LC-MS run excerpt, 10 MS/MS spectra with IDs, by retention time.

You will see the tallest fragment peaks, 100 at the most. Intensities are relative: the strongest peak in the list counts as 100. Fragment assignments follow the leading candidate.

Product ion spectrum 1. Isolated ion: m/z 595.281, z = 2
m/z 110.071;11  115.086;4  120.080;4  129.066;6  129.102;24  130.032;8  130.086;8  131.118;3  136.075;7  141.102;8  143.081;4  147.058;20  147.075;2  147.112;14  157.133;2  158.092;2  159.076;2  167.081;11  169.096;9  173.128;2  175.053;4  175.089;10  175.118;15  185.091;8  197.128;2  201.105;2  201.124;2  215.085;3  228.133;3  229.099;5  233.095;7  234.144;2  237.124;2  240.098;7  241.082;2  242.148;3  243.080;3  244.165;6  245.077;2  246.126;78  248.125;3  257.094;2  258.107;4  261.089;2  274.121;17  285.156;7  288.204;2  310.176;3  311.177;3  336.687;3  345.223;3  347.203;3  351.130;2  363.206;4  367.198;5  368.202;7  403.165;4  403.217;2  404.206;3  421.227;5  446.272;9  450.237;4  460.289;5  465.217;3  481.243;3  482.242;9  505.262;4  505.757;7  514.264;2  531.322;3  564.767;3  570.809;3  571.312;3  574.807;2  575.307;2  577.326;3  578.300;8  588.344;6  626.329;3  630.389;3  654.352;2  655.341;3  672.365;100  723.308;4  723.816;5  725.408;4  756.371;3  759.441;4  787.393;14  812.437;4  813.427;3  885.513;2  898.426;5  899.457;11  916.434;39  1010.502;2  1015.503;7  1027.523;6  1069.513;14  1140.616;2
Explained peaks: 147.058 (a1), 158.092 (y1-NH3), 159.076 (TG internal), 175.118 (y1), 245.077 (ED internal), 246.126 (a2), 274.121 (b2), 288.204 (y2), 336.687 (y6^2+), 345.223 (y3), 403.165 (b3), 446.272 (y4), 575.307 (y5), 654.352 (y6-H2O), 655.341 (y6-NH3), 672.365 (y6), 787.393 (y7), 898.426 (y8-H2O), 916.434 (y8), 1015.503 (y9)
Top candidate: C[+71.0371]VEDPETGLR 0.90
Protein match: Plectin (PLEC, Q15149); Species: Homo sapiens

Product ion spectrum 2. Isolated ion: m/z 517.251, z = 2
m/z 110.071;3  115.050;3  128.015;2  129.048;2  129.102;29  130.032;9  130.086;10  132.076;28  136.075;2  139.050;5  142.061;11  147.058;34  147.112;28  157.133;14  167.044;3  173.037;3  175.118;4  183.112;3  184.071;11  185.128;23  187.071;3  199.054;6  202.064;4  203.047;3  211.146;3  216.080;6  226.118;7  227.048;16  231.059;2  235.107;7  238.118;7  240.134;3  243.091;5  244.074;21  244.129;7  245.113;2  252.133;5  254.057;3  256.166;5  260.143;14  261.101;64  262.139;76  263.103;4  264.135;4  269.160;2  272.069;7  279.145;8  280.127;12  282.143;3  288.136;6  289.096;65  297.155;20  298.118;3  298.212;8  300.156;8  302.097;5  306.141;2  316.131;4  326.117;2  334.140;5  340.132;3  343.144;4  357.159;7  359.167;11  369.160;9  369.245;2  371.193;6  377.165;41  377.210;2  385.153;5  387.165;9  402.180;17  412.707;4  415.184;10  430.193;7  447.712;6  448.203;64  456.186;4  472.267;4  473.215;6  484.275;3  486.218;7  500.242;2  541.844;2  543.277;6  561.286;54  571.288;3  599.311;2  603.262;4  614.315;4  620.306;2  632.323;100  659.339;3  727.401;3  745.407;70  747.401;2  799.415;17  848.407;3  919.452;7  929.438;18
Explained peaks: 129.102 (y1-H2O), 130.086 (y1-NH3), 147.112 (y1), 157.133 (LA-CO internal), 185.128 (LA internal), 187.071 (AD internal), 231.059 (DD internal), 244.129 (y2-H2O), 245.113 (y2-NH3), 256.166 (ALA internal), 260.143 (C[+71.0371]L-CO internal), 261.101 (a2), 262.139 (y2), 272.069 (b2-NH3), 288.136 (C[+71.0371]L internal), 289.096 (b2), 298.212 (LAL internal), 300.156 (LAD internal), 302.097 (ADD internal), 369.245 (LALA internal), 371.193 (ALAD internal), 377.165 (y3), 385.153 (b3-NH3), 402.180 (b3), 415.184 (LADD internal), 430.193 (y4-H2O), 448.203 (y4), 456.186 (b4-NH3), 473.215 (b4), 543.277 (y5-H2O), 561.286 (y5), 614.315 (y6-H2O), 632.323 (y6), 727.401 (y7-H2O), 745.407 (y7), 919.452 (y8)
Top candidate: NC[+71.0371]LALADDK 0.90
Protein match: Core histone macro-H2A.1 (MACROH2A1, O75367); Species: Homo sapiens

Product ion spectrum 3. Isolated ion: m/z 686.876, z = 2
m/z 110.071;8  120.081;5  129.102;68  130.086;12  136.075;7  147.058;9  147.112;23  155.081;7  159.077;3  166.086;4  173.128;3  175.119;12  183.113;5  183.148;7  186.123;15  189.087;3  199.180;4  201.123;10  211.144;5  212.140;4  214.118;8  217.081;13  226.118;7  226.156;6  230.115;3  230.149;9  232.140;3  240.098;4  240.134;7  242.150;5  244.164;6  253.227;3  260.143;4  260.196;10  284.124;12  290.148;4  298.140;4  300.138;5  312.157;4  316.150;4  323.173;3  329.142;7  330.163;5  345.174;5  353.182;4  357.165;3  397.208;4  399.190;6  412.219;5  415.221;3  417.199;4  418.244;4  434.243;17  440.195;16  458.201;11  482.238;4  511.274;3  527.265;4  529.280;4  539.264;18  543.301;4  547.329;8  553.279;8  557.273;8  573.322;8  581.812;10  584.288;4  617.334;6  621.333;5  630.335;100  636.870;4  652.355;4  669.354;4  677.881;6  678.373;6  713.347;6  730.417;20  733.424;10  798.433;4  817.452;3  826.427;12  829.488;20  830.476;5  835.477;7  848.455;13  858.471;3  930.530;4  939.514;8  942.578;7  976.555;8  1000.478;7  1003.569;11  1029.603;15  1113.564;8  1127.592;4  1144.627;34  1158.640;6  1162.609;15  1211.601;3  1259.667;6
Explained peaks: 129.102 (y1-H2O), 130.086 (y1-NH3), 147.112 (y1), 183.148 (a2), 211.144 (b2), 260.196 (y2), 284.124 (PGE internal), 312.157 (b6-NH3^2+), 397.208 (b4), 412.219 (PGEK internal), 415.221 (DSVI internal), 434.243 (y3), 547.329 (y4), 581.812 (y10^2+), 621.333 (y11-H2O^2+), 630.335 (y11^2+), 677.881 (prec-H2O^2+), 678.373 (prec-NH3^2+), 733.424 (y6), 798.433 (a8), 826.427 (b8), 848.455 (y7), 939.514 (b9), 976.555 (y8), 1113.564 (b10), 1162.609 (y10), 1259.667 (y11)
Top candidate: IPGEKDSVIC[+71.0371]LK 0.90
Protein match: Complement decay-accelerating factor (CD55, P08174); Species: Homo sapiens

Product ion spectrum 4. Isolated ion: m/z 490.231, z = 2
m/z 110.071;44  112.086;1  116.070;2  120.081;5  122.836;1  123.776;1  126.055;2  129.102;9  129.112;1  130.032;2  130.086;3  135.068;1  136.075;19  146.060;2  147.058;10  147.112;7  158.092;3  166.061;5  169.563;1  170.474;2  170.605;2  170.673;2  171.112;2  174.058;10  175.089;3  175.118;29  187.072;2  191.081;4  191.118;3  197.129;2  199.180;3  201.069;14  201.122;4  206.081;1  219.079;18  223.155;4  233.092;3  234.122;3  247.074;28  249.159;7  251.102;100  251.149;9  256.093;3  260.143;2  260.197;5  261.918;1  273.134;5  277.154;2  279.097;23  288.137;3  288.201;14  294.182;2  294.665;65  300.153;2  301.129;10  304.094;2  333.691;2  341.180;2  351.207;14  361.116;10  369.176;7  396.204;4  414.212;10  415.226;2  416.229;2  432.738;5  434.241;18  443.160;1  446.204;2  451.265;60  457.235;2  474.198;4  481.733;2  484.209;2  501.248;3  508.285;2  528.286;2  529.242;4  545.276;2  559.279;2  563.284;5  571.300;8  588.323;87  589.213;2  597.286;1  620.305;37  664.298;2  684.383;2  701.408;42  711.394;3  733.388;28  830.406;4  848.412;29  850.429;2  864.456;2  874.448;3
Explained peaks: 129.102 (y1-H2O), 130.086 (y1-NH3), 147.112 (y1), 219.079 (a2), 247.074 (b2), 260.197 (y2), 416.229 (y3-H2O), 434.241 (y3), 545.276 (y4-H2O), 563.284 (y4), 620.305 (y5), 733.388 (y6), 830.406 (y7-H2O), 848.412 (y7)
Top candidate: MDLGEC[+71.0371]LK 0.90
Protein match: Putative RNA-binding protein Luc7-like 2 (LUC7L2, Q9Y383); Species: Homo sapiens
Likely also present: DYLHYIR (2+, m/z 490.25): 175.118 (y1), 279.097 (b2), 288.201 (y2), 451.265 (y3), 529.242 (b4), 588.323 (y4), 701.408 (y5)

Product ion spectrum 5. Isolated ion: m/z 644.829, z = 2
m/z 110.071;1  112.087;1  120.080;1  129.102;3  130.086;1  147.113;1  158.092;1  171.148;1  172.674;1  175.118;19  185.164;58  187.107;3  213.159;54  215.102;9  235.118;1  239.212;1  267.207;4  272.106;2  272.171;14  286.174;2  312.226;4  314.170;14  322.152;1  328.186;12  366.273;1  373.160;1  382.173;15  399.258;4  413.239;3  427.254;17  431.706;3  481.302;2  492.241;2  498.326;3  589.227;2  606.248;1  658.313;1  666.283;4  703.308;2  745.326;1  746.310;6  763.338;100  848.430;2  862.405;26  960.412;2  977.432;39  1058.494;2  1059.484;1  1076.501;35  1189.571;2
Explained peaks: 112.087 (Imm-R-NH3), 158.092 (y1-NH3), 175.118 (y1), 185.164 (a2), 187.107 (VD-CO internal), 213.159 (b2), 215.102 (VD internal), 272.106 (PC[+71.0371] internal), 312.226 (b3), 314.170 (VDV internal), 328.186 (LVD internal), 382.173 (y6^2+), 399.258 (a4), 427.254 (b4), 431.706 (y7^2+), 492.241 (y4), 589.227 (PC[+71.0371]TTD internal), 666.283 (y5), 745.326 (y6-H2O), 746.310 (y6-NH3), 763.338 (y6), 862.405 (y7), 960.412 (y8-NH3), 977.432 (y8), 1058.494 (y9-H2O), 1076.501 (y9)
Top candidate: VLVDVPC[+71.0371]TTDR 0.90
Protein match: 5-cytosine rRNA methyltransferase NSUN4 (NSUN4, Q96CB9); Species: Homo sapiens

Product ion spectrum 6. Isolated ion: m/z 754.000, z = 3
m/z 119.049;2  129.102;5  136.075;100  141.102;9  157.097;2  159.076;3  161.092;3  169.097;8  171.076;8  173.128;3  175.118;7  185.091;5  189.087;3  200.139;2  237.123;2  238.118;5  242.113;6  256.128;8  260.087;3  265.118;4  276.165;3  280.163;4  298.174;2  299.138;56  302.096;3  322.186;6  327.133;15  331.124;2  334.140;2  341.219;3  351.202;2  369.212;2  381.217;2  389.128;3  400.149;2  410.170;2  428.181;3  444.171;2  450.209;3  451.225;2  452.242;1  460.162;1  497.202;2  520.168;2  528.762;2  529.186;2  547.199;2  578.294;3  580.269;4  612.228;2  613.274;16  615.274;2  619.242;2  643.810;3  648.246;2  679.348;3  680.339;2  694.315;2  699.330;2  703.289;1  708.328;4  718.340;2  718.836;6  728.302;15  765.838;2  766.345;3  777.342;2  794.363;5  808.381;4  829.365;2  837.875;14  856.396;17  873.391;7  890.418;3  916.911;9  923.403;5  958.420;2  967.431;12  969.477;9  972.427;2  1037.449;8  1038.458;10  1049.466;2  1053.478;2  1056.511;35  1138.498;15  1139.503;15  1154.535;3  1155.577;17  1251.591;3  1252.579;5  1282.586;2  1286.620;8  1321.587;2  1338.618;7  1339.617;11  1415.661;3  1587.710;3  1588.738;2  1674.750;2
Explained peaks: 136.075 (Imm-Y), 159.076 (SA internal), 161.092 (TS-CO internal), 171.076 (TS-H2O internal), 175.118 (y1), 189.087 (TS internal), 237.123 (YT-CO internal), 260.087 (SGD internal), 265.118 (YT internal), 276.165 (y2), 299.138 (a2), 302.096 (GDE internal), 327.133 (b2), 331.124 (ASGD internal), 389.128 (SGDE internal), 410.170 (b3-H2O), 428.181 (b3), 450.209 (y3), 497.202 (b4-H2O), 528.762 (y8^2+), 578.294 (y9^2+), 613.274 (y4), 643.810 (y10^2+), 699.330 (y11-H2O^2+), 708.328 (y11^2+), 728.302 (y5), 794.363 (y13^2+), 829.365 (y14-NH3^2+), 837.875 (y14^2+), 856.396 (y6), 873.391 (y15^2+), 916.911 (y16^2+), 958.420 (y17-H2O^2+), 967.431 (y17^2+), 969.477 (y7), 1056.511 (y8), 1155.577 (y9), 1286.620 (y10), 1415.661 (y11), 1587.710 (y13), 1674.750 (y14)
Top candidate: YYTSASGDEMVSLKDYC[+71.0371]TR 0.90
Protein match: Heat shock protein HSP 90-alpha (HSP90AA1, P07900); Species: Homo sapiens
Likely also present: APSLTNDEVEEFR (2+, m/z 753.85): 169.097 (b2), 256.128 (b3), 322.186 (y2), 369.212 (b4), 451.225 (y3), 580.269 (y4), 808.381 (y6), 923.403 (y7), 1037.449 (y8), 1138.498 (y9), 1338.618 (y11)

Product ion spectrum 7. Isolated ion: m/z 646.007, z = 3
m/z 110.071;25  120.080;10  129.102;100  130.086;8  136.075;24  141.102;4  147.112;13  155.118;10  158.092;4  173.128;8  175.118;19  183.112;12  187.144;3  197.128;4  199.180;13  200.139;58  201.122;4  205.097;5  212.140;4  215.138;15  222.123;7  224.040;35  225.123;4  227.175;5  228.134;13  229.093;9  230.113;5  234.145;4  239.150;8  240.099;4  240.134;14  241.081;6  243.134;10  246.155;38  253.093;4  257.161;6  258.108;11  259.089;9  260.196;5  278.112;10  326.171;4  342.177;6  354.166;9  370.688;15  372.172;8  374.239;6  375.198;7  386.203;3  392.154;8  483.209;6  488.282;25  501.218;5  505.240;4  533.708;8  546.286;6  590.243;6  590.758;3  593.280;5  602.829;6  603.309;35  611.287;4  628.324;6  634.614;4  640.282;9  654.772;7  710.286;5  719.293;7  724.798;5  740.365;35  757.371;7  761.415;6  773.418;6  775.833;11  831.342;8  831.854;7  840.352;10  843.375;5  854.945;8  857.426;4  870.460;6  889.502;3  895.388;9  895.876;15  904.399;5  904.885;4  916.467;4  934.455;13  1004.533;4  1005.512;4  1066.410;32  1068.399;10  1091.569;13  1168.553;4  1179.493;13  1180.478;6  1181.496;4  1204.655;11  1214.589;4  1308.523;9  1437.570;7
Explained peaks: 129.102 (y1-H2O), 130.086 (y1-NH3), 136.075 (Imm-Y), 147.112 (y1), 200.139 (a2), 228.134 (b2), 260.196 (y2), 374.239 (y3), 505.240 (b4), 546.286 (y10^2+), 602.829 (y11^2+), 761.415 (y7), 773.418 (y14^2+), 854.945 (y15^2+), 889.502 (y8), 1004.533 (y9), 1091.569 (y10), 1204.655 (y11)
Top candidate: NLYNNILSDKNSSVNLK 0.99
Modifications: none; Backbone bonds with an ion: 11 of 16; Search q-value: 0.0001; Protein match: Nipped-B-like protein (NIPBL, Q6KC79); Species: Homo sapiens

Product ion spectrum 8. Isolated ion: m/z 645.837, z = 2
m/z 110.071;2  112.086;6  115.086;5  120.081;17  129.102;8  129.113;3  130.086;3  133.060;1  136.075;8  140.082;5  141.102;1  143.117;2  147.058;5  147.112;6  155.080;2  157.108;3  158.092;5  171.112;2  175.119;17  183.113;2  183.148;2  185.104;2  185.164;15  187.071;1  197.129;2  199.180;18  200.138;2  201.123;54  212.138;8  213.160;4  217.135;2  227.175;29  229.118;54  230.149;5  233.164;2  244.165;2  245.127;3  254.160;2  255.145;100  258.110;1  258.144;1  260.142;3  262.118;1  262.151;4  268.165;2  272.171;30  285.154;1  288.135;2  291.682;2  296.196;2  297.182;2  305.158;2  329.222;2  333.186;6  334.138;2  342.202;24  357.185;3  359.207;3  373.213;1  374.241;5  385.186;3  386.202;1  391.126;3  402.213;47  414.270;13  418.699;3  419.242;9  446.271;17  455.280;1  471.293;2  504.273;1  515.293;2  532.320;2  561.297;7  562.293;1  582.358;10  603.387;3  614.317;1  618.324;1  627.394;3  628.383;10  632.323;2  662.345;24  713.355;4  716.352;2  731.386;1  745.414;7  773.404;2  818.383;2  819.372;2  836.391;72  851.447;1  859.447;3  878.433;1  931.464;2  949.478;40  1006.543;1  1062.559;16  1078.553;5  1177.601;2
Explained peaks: 112.086 (Imm-R-NH3), 129.113 (Imm-R), 157.108 (y1-H2O), 158.092 (y1-NH3), 175.119 (y1), 199.180 (IL-CO internal), 201.123 (a2), 227.175 (IL internal), 229.118 (b2), 245.127 (y2-NH3), 260.142 (LC[+71.0371]-CO internal), 262.151 (y2), 288.135 (LC[+71.0371] internal), 333.186 (y3), 342.202 (b3), 391.126 (C[+71.0371]TD internal), 418.699 (y7^2+), 446.271 (y4), 561.297 (y5), 662.345 (y6), 818.383 (y7-H2O), 819.372 (y7-NH3), 836.391 (y7), 931.464 (y8-H2O), 949.478 (y8), 1062.559 (y9)
Top candidate: DILLC[+71.0371]TDIASR 0.90
Protein match: Probable ATP-dependent RNA helicase DDX28 (DDX28, Q9NUL7); Species: Homo sapiens

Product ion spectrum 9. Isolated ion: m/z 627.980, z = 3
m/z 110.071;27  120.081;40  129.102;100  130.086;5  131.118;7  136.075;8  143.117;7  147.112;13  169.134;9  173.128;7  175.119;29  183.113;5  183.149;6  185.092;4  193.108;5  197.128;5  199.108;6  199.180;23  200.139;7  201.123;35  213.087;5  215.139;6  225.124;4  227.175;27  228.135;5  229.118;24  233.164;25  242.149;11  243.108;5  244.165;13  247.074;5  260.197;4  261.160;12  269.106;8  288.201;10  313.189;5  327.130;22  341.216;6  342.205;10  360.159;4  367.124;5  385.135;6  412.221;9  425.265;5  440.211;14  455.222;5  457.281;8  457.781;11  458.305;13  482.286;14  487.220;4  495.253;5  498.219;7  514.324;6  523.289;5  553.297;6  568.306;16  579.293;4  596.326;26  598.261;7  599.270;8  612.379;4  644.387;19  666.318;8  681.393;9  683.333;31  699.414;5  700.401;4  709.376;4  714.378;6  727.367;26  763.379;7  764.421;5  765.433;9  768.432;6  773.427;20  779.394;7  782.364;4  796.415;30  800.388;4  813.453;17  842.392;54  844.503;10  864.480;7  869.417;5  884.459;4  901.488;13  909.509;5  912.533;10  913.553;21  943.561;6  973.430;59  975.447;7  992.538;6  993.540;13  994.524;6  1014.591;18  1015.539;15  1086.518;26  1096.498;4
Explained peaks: 110.071 (Imm-H), 175.119 (y1), 201.123 (a2), 229.118 (b2), 288.201 (y2), 327.130 (PDN internal), 341.216 (NIL internal), 360.159 (LMD internal), 425.265 (y3), 440.211 (PDNI internal), 455.222 (KPDN internal), 482.286 (y4), 487.220 (y8^2+), 553.297 (PDNIL internal), 579.293 (y5-NH3), 596.326 (y5), 666.318 (b6-NH3), 683.333 (b6), 727.367 (y6), 763.379 (y13^2+), 779.394 (b7-NH3), 796.415 (b7), 842.392 (y7), 909.509 (b8), 973.430 (y8), 1086.518 (y9)
Top candidate: DIKPDNILMDMNGHIR 0.99
Modifications: none; Backbone bonds with an ion: 12 of 15; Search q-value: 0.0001; Protein match: Serine/threonine-protein kinase MRCK alpha (CDC42BPA, Q5VT25); Species: Homo sapiens

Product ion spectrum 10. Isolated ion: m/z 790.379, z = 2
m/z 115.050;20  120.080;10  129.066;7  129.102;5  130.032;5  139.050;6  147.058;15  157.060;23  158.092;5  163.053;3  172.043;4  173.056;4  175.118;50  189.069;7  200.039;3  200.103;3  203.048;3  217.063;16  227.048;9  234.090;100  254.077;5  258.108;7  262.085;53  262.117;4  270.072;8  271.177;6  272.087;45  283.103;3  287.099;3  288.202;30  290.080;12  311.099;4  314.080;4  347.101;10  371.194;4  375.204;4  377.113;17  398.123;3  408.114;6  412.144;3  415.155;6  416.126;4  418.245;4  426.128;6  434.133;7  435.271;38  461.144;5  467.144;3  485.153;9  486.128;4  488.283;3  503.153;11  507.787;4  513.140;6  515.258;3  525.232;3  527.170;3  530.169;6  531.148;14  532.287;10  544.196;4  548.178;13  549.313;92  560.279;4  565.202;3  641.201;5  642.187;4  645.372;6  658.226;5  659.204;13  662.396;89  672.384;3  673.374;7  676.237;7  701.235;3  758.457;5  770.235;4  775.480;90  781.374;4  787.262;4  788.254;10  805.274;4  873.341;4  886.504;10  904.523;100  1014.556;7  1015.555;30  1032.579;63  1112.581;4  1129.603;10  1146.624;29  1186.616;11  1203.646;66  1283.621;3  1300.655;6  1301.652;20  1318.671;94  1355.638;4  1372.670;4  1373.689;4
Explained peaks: 120.080 (Imm-F), 158.092 (y1-NH3), 173.056 (DG internal), 175.118 (y1), 234.090 (a2), 258.108 (QE internal), 262.085 (b2), 262.117 (NF internal), 271.177 (y2-NH3), 287.099 (DGN internal), 288.202 (y2), 290.080 (C[+71.0371]D internal), 347.101 (C[+71.0371]DG internal), 371.194 (QEL internal), 375.204 (LNF internal), 377.113 (b3), 415.155 (DGNQ internal), 416.126 (b4-H2O), 418.245 (y3-NH3), 434.133 (b4), 435.271 (y3), 461.144 (C[+71.0371]DGN internal), 488.283 (LLNF internal), 507.787 (y8-H2O^2+), 530.169 (b5-H2O), 531.148 (b5-NH3), 532.287 (y4-NH3), 548.178 (b5), 549.313 (y4), 645.372 (y5-NH3), 658.226 (b6-H2O), 659.204 (b6-NH3), 662.396 (y5), 676.237 (b6), 758.457 (y6-NH3), 775.480 (y6), 781.374 (prec-H2O^2+), 787.262 (b7-H2O), 788.254 (b7-NH3), 805.274 (b7), 886.504 (y7-H2O), 904.523 (y7), 1015.555 (y8-NH3), 1032.579 (y8), 1129.603 (y9-NH3), 1146.624 (y9), 1186.616 (y10-NH3), 1203.646 (y10), 1300.655 (y11-H2O), 1301.652 (y11-NH3), 1318.671 (y11)
Top candidate: SC[+71.0371]DGNQELLNFLR 0.90
Protein match: Tyrosine-protein kinase BAZ1B (BAZ1B, Q9UIG0); Species: Homo sapiens

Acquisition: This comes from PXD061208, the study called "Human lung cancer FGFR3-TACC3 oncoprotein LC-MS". The sample analysed here came from Homo sapiens. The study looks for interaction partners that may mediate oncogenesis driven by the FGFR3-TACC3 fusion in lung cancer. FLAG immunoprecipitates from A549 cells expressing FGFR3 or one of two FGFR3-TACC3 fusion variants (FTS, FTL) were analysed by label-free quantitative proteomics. The sample: strain: A549; material: cell lysate immunoprecipitate; genotype: FGFR3 overexpression; extract: anti-FLAG immunoprecipitation. Digestion enzyme: trypsin. Run on Orbitrap Exploris 480, fragmented with HCD.